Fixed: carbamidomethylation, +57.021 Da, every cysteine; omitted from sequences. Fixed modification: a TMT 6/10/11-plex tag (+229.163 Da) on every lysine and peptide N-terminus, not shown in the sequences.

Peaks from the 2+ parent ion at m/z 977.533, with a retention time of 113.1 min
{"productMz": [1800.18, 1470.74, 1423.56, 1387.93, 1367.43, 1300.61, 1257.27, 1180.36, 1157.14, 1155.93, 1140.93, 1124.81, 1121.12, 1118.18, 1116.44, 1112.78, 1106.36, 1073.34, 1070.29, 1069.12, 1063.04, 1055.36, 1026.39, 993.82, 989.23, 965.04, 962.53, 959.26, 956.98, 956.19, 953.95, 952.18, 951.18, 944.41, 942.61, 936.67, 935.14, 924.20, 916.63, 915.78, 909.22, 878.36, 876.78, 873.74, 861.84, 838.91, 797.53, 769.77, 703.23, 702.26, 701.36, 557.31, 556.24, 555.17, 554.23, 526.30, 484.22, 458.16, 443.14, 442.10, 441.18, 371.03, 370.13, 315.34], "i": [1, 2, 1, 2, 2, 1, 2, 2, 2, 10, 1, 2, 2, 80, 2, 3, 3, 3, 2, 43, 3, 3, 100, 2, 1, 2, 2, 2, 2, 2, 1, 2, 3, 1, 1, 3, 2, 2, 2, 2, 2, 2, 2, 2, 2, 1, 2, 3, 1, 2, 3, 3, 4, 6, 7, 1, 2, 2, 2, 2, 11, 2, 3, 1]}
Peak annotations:
b4	701.36
b2-NH3	441.18
b7-NH3	1055.36
b2-NH3 isotope	442.10
Shortlist:
  LDWGNEQLGLDLVPR [0.90]
Elemental formula: C85[13C]4H141N22[15N]O26; Theoretical neutral mass: 1953.0523 Da; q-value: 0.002; Source protein: Dedicator of cytokinesis protein 4 (Dock4, P59764); Residues: 150-164; Organism: Mus musculus; Order not shown by the fragments: L1-G4, N5-R15

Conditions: Taxonomy: Mus musculus. Digested with trypsin. Which fragmentation method? CID. Fragment masses are of low resolution, good to about 0.5 m/z.